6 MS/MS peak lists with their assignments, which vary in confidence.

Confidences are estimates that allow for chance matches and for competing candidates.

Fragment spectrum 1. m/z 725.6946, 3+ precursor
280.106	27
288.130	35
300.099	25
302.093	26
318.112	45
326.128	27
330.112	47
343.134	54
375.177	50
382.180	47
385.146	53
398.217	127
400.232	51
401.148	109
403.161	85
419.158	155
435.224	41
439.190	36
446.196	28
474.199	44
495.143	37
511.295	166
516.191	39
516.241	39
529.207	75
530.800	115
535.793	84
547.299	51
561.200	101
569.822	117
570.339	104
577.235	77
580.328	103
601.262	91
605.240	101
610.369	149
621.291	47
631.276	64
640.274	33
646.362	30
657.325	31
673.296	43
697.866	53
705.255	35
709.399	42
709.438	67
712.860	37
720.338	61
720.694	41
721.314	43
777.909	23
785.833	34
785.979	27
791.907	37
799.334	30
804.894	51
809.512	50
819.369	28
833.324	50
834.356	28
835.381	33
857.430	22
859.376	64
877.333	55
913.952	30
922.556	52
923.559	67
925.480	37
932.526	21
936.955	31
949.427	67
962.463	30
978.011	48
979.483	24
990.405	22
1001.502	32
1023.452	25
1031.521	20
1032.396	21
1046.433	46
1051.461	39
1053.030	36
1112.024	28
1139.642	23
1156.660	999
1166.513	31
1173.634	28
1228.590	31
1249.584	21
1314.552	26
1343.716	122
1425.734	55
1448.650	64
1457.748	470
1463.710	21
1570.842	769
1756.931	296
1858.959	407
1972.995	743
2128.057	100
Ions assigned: y3 (398.217), y4 (511.295), y5 (610.369), y6 (709.438), y8 (922.556), y10 (1156.660), y13 (1457.748), y14 (1570.842), y15 (1756.931), y17 (1972.995), b3 (318.112), b4 (419.158), b5 (605.240), y10-17 (1139.642), b3-18 (300.099), b4-18 (401.148), b13-18 (1448.650), internal DTW (403.161), internal PHNVV (547.299)
Best candidate: AMDTWLN[+0.9840]ADPHNVVVLHNK, 0.60 or AMDTWLNADPHN[+0.9840]VVVLHNK, 0.05 or another sequence or form, 0.35

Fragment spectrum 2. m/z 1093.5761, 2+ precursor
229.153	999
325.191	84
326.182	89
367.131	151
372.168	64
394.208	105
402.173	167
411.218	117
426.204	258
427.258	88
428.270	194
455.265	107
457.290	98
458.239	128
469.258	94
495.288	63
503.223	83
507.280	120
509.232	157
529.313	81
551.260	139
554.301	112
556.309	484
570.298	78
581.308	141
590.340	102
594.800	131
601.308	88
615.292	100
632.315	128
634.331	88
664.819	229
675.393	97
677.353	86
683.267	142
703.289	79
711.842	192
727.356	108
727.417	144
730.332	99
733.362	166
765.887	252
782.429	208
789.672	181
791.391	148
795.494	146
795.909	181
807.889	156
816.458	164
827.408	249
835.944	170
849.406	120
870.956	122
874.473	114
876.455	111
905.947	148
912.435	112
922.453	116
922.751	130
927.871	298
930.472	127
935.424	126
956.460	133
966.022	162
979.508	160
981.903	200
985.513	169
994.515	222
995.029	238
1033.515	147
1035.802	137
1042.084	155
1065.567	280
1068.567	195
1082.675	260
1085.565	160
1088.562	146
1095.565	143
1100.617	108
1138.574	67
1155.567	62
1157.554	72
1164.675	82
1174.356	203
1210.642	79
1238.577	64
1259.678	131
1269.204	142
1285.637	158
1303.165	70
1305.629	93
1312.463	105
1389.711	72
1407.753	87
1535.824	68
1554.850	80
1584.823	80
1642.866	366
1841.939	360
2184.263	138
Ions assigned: y2 (229.153), b4 (455.265), b5 (556.309), b7 (816.458), b8 (979.508), b14 (1642.866), b16-17 (1841.939)
Best candidate: LNNLTFLYLDHNALESVPL, 0.40 or another sequence or form, 0.60

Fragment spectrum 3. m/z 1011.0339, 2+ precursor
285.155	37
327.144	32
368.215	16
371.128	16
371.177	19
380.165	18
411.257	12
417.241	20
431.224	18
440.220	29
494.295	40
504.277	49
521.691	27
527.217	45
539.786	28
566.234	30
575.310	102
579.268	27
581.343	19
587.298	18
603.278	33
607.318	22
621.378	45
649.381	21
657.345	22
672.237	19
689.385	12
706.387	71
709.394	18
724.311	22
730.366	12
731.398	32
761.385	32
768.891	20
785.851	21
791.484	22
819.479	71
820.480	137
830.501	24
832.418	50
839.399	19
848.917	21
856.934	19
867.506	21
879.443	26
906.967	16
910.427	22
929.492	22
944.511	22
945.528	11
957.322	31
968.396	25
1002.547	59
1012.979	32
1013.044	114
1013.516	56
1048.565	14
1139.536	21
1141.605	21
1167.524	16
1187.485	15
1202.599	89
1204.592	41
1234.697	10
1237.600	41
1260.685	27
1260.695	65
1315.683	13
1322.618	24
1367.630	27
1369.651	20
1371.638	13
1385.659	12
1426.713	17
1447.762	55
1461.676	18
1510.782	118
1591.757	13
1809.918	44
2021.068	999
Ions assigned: y4 (417.241), y5 (504.277), y6 (575.310), y7 (761.385), y8 (832.418), y9 (945.528), y11 (1202.599), y12 (1315.683), b4 (411.257), b7 (706.387), b8 (819.479), b12 (1260.685), b5-18 (494.295), p (2021.068)
Best candidate: [+26.0157]-LAVTTHGLPC[+57.0215]LAWASAQAK, 0.85 or another sequence or form, 0.15
Calculated monoisotopic mass: 2020.0564 Da | Protein's organism: Homo sapiens

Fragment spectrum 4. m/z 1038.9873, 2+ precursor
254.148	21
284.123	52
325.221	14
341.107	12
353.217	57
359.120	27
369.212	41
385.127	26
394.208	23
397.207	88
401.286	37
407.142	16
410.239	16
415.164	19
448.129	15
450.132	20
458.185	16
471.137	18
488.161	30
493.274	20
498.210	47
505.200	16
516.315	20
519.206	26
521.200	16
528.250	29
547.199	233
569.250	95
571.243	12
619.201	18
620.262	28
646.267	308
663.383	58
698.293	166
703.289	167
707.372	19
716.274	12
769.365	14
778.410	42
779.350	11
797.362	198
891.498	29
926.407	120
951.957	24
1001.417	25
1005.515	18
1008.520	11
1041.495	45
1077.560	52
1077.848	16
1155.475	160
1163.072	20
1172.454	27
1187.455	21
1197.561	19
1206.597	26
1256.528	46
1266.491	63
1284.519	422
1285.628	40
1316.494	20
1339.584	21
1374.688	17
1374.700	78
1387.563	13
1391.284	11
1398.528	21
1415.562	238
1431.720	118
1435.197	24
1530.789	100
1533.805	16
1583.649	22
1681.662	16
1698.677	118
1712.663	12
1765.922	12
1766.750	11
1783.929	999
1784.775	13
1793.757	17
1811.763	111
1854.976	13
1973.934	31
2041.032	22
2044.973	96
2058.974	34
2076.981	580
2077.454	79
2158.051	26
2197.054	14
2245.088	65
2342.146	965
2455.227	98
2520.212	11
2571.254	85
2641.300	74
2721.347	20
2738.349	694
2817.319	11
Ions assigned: y3 (401.286), y4 (516.315), y5 (663.383), y6 (778.410), y7 (891.498), y9 (1077.560), y10 (1206.597), y12 (1374.688), y13 (1431.720), y14 (1530.789), y17 (1783.929), y18 (1854.976), b4 (448.129), b5 (547.199), b6 (646.267), b7 (703.289), y17-18 (1765.922), a5 (519.206), p (2076.981), internal PGV (254.148), internal PGVV (353.217), internal PGVVG (410.239)
Best candidate: C[+119.0041]APGVVGPAEADIDFDIIR, 0.90
Formula: C89H141N23O30S2 | Calculated monoisotopic mass: 2075.9656 Da | Protein's organism: Homo sapiens

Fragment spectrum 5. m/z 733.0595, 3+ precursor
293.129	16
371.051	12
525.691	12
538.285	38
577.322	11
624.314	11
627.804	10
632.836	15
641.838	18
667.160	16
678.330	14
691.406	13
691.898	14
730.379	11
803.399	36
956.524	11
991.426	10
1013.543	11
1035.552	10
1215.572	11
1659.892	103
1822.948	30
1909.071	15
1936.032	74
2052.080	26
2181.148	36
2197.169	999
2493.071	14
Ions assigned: y4 (538.285), b6 (803.399), b11(2+) (691.406), b13 (1659.892), b14 (1822.948), b15 (1936.032), y10-17(2+) (632.836), p (2197.169)
Best candidate: RFEQLELRPVLYN[+0.9840]YLDK, 0.65 or another sequence or form, 0.35

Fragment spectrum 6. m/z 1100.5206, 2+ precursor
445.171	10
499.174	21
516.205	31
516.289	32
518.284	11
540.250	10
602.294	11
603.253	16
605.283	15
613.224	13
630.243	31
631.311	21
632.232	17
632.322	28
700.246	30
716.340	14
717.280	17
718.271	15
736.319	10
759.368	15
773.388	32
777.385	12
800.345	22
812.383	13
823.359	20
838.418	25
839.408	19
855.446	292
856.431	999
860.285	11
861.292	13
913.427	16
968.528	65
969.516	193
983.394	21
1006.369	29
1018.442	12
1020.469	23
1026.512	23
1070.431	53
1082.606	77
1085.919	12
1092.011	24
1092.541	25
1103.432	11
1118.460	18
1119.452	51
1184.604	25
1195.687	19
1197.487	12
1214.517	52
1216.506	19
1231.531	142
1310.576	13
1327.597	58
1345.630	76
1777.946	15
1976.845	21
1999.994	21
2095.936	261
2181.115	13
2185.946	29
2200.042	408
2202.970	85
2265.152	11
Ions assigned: y4 (516.289), y5 (631.311), y6 (759.368), y7 (856.431), y8 (969.516), y9 (1082.606), y10 (1195.687), b4 (445.171), b5 (516.205), b6 (630.243), b7 (717.280), b10 (1118.460), b11 (1231.531), y7-17 (839.408), y13-17(2+) (777.385), b5-17 (499.174), b6-17 (613.224), b7-17 (700.246), b8-17 (860.285), b11-17 (1214.517), b12-17 (1327.597), p-17(2+) (1092.011), p (2200.042)
Best candidate: NTNDANSC[+57.0215]QIIIPQN[+0.9840]QVNR, 0.85 or NTNDANSC[+57.0215]QIIIPQNQVN[+0.9840]R, 0.05
Formula: C88H146N30O34S | Calculated monoisotopic mass: 2199.0338 Da

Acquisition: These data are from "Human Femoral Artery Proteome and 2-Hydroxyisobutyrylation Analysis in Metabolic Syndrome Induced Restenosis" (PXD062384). This sample is of Homo sapiens origin. Cleavage enzyme: trypsin. Run on timsTOF Pro. Fragment m/z values are singly charged equivalents where a charge could be assigned, and as recorded otherwise.